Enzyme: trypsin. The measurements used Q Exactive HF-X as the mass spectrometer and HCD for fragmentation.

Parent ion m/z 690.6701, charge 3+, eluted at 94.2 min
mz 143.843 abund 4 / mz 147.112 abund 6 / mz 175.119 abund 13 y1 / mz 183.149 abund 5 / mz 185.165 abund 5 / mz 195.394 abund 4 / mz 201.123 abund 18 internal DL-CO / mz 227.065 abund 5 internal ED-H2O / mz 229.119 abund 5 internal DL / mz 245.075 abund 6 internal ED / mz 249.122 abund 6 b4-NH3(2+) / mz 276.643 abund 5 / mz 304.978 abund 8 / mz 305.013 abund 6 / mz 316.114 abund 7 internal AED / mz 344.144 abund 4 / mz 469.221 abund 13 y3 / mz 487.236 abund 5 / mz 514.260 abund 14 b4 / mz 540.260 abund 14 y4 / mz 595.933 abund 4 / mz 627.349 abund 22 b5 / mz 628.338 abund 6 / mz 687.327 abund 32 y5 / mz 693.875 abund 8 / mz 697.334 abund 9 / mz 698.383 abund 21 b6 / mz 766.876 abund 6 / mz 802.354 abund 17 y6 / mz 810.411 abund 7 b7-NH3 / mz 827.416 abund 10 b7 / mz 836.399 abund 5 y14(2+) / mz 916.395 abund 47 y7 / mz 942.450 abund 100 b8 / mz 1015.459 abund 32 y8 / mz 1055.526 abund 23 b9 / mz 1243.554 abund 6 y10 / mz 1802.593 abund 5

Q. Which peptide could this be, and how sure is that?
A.
#1 RLEDLAEDIVNDFAYMR, probability 99%

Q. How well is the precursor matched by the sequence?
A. Calculated m/z 690.6702 implies an error of -0.2 ppm.

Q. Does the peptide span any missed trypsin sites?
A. 1 left uncut: after R1.

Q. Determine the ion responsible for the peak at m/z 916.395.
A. Peak at m/z 916.395, assigned y7: the last 7 residues (NDFAYMR), charge 1+.

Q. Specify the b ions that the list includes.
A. b4, b5, b6, b7, b8 and b9.